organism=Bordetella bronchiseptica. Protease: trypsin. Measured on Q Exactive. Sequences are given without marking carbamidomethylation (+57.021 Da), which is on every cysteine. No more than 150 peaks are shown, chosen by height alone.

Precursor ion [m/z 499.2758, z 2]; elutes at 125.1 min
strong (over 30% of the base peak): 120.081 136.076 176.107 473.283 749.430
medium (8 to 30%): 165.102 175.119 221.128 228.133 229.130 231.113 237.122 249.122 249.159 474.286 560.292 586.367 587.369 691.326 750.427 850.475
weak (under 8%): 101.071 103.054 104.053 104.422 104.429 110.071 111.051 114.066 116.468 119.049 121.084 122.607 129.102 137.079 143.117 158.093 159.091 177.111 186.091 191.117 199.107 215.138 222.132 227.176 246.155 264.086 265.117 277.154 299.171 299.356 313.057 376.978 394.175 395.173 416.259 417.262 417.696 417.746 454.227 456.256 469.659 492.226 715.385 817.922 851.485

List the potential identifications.
FTYIGGIAR
Confidence: 99%

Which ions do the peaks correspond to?
120.081 → Imm-F
121.084 → Imm-F isotope
136.076 → Imm-Y
137.079 → Imm-Y isotope
158.093 → y1-NH3
175.119 → y1
221.128 → a2
222.132 → a2 isotope
228.133 → internal IGG
229.130 → y2-NH3
231.113 → b2-H2O
237.122 → internal TY-CO
246.155 → y2
249.122 → b2
249.159 → internal YI-CO
265.117 → internal TY
277.154 → internal YI
299.171 → internal GGIA
394.175 → b3-H2O
416.259 → y4
417.262 → y4 isotope
456.256 → y5-NH3
473.283 → y5
474.286 → y5 isotope
586.367 → y6
587.369 → y6 isotope
749.430 → y7
750.427 → y7 isotope
850.475 → y8
851.485 → y8 isotope